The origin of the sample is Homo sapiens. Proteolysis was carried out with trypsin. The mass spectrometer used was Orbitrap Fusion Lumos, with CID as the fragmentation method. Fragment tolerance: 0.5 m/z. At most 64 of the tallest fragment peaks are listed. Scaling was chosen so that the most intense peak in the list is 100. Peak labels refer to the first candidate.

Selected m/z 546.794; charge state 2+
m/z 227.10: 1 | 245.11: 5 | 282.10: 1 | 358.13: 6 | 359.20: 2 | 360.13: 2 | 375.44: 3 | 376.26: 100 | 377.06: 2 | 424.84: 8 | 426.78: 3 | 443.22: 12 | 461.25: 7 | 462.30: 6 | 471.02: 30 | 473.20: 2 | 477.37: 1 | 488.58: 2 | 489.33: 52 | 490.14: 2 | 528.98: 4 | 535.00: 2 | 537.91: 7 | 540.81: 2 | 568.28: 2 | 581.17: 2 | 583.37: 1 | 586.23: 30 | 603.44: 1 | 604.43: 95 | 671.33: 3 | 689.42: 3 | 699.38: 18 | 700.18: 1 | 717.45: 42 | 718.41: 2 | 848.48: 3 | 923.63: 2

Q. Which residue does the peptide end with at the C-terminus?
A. Lysine, i.e. K.

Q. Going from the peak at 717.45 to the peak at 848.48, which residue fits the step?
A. The gap comes to 131.03. The residue that fits is methionine (M), residue mass 131.04.

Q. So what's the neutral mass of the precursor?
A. Taking the proton mass 1.00728 off the m/z and then multiplying by 2 gives 1091.573 Da.

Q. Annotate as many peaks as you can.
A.
y1+ or b3+	376.26
y3+	604.43
y2+ or b4+	489.33
y4+	717.45
b5-H2O+	586.23
b6-H2O+	699.38
y5++	424.84
parent-H2O++	537.91
a4+	461.25
b3-H2O+	358.13
b2+	245.11
y5+	848.48
a6+	689.42
y4+ 13C	718.41
b6-H2O+ 13C	700.18

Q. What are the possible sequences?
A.
1) EDMIDIK[TMT6plex] 0.98